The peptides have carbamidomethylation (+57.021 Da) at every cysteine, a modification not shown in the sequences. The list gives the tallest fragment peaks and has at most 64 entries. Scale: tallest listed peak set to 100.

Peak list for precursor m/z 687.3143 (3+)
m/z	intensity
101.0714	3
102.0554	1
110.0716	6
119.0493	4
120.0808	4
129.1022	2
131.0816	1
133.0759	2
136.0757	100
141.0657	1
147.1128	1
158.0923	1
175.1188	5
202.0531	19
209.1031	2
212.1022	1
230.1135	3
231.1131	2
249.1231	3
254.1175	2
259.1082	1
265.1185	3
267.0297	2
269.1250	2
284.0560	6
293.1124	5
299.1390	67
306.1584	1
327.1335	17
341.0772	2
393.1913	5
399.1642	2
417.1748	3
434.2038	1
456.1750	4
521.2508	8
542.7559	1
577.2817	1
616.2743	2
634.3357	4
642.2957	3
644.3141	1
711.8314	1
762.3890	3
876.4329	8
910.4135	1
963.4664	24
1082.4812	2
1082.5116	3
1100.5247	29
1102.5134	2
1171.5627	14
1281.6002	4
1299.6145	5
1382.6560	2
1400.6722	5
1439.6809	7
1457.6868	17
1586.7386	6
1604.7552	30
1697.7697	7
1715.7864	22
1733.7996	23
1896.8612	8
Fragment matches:
Imm-Y 136.0757
a2 299.1390
y14 1604.7552
y9 1100.5247
y8 963.4664
y15 1733.7996
y15-H2O 1715.7864
y13 1457.6868
b2 327.1335
y10 1171.5627
y7 876.4329
y16 1896.8612
y4 521.2508
y13-H2O 1439.6809
Imm-H 110.0716
y14-H2O 1586.7386
y1 175.1188
y11 1299.6145
y3 393.1913
y12 1400.6722
YE internal 293.1124
b3 456.1750
y11-H2O 1281.6002
y5 634.3357
Imm-F 120.0808
Imm-Q 101.0714
y6 762.3890
TQ internal 230.1135
YE-CO internal 265.1185
y9-H2O 1082.5116
AH internal 209.1031
y12-H2O 1382.6560
y10-H2O++ 577.2817
y2 306.1584
Imm-E 102.0554
TQ-H2O internal 212.1022
y1-NH3 158.0923
FGTQ internal 434.2038
Call: YYEFGTQAHSNQIQSMR (prob. 0.99)
Modified residues: none; Molecular formula: C89H130N26O29S; Calculated mass: 2058.9218 Da; Error: -0.3 ppm; Explained intensity: 86%; Bond coverage: 16 of 16; Residues the ladder does not order: none

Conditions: Sample source (organism): Danio rerio. The sample: material: larval heads. Digestion of the proteins employed trypsin. Mass spectrometer used: Q Exactive. The peak lists were processed by MaxQuant, which moves fragments of known charge to their 1+ m/z.